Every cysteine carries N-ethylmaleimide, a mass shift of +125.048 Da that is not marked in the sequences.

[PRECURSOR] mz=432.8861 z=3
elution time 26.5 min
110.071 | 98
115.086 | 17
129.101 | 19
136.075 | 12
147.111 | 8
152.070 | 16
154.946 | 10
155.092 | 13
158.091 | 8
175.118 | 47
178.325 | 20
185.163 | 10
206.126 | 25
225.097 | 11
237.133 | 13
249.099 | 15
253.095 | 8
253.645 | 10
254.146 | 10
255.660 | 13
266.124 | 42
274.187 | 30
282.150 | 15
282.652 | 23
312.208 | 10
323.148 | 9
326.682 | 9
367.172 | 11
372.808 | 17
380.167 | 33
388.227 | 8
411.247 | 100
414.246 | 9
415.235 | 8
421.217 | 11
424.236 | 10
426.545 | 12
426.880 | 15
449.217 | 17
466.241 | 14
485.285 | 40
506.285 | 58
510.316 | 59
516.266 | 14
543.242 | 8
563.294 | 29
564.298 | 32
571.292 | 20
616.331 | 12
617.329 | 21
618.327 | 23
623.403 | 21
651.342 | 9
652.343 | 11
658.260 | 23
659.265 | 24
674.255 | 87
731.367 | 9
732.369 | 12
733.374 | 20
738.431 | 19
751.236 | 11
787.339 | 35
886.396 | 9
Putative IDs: no reliable match
Observed mass: 1295.636 Da

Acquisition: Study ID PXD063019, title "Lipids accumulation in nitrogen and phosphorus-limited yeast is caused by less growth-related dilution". Species in the dataset: Yarrowia lipolytica and Rhodotorula toruloides. Sample conditions: strain: IFO0880; material: cells; method: label-free data-dependent acquisition, Orbitrap Fusion Lumos. The protein sample was treated with trypsin for digestion. How were the ions fragmented? By HCD.